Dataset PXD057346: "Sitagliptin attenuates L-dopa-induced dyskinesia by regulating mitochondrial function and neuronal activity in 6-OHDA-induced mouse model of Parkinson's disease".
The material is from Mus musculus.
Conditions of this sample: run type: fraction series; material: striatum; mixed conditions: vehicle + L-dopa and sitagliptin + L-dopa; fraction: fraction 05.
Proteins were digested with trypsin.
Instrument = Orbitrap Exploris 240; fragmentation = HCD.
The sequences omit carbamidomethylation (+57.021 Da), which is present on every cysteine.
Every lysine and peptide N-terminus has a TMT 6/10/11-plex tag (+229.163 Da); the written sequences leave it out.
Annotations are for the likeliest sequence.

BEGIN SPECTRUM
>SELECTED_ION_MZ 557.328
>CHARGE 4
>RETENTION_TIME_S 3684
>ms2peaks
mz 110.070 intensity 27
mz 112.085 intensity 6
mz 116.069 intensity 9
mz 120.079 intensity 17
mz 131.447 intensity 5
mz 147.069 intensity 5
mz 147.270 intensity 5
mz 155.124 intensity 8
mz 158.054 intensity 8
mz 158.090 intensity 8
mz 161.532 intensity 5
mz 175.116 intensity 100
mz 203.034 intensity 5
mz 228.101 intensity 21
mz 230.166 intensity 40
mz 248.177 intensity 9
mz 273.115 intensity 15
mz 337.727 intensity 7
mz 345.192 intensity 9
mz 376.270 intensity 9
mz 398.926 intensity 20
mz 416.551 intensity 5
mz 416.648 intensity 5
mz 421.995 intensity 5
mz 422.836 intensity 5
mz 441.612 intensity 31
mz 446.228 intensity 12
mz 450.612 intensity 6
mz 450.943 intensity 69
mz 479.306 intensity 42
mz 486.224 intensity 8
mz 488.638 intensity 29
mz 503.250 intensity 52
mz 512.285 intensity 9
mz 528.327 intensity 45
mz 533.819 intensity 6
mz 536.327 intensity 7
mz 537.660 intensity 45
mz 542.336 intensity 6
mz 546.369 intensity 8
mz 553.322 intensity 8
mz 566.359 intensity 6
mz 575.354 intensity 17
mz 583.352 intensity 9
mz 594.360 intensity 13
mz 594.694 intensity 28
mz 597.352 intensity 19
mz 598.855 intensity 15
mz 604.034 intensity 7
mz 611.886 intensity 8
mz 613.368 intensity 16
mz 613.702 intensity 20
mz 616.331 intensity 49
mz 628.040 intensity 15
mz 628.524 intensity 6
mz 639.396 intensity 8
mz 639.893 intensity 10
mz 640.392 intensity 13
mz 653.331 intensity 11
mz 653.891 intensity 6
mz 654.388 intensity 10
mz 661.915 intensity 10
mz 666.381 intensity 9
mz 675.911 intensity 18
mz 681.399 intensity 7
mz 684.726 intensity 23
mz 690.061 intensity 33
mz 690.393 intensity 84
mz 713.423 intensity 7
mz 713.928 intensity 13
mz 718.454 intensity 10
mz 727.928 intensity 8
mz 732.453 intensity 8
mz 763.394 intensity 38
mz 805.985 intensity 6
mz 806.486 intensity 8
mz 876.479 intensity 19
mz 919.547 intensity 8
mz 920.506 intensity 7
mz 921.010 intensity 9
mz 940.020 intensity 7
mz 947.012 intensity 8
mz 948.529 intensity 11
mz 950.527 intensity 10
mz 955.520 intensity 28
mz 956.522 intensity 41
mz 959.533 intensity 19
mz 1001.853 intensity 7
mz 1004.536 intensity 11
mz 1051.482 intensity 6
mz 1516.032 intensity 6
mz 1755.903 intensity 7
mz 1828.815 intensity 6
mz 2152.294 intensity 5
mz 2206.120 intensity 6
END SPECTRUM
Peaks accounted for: imm(R-NH3) 112.085; imm(F) 120.079; y1-NH3 158.090; y1 175.116; intact tag 230.166; y2-NH3 273.115; b1 345.192; y4 446.228; b5(3+) 450.943; y5-NH3 486.224; b6(3+) 488.638; y5 503.250; b7(3+) 537.660; b8(3+) 575.354; b9(3+) 594.360; b4(2+) 611.886; b10(3+) 613.368; b10(3+)+i 613.702; y6 616.331; y12(3+) 628.040; b5(2+) 675.911; y10(2+) 681.399; b12(3+) 684.726; b6(2+) 732.453; y7 763.394; b7(2+) 805.985; b7(2+)+i 806.486; y8 876.479; b10(2+) 919.547; y9 1004.536
Peptide call: DKYKQIFLGGVDR
Confidence: secure, 99%
Mods: only the fixed ones; Elemental formula: C94[13C]12H171N22[15N]3O26; Monoisotopic mass: 2225.3141 Da; Matched intensity: 45%; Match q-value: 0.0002; Residues whose order the peaks leave open: K2-Y3, V11-D12